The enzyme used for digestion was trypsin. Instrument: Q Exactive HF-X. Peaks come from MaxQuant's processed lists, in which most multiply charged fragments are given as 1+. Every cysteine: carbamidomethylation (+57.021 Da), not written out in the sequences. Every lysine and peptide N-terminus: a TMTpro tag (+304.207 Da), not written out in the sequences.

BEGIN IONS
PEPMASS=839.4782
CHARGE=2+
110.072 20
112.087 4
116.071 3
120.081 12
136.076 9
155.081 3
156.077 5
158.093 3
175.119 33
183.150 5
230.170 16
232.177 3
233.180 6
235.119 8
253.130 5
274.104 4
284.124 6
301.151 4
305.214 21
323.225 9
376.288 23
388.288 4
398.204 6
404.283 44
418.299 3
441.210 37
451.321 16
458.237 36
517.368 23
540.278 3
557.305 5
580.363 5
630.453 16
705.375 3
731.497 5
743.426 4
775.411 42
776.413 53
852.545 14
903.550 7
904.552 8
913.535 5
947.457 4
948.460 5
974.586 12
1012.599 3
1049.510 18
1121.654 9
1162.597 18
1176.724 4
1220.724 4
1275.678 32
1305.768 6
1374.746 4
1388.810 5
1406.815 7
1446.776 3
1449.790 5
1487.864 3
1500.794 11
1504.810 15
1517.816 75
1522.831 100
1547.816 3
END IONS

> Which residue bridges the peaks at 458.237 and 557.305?
Observed difference: 99.068. Matching residue: valine (V). Residue mass: 99.068.

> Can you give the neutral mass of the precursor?
Result 1676.942 Da; calc: (m/z − 1.00728) × 2.

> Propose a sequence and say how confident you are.
VIITGDAFVPGER, probability 99%

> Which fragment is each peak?
ion	m/z
imm(R-NH3)	112.087
imm(F)	120.081
y1-NH3	158.093
y1	175.119
internal TGD	274.104
internal PGE	284.124
cleaved tag	305.214
a1	376.288
b1	404.283
y4-NH3	441.210
y4	458.237
b2	517.368
y5-NH3	540.278
y5	557.305
b3	630.453
b4	731.497
y7	775.411
b6	903.550
y9	947.457
b7	974.586
b8	1121.654
b9	1220.724

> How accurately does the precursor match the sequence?
The calculated m/z comes out at 839.4784, for an error of -0.2 ppm.

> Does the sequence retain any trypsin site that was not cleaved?
Missed cleavages: none.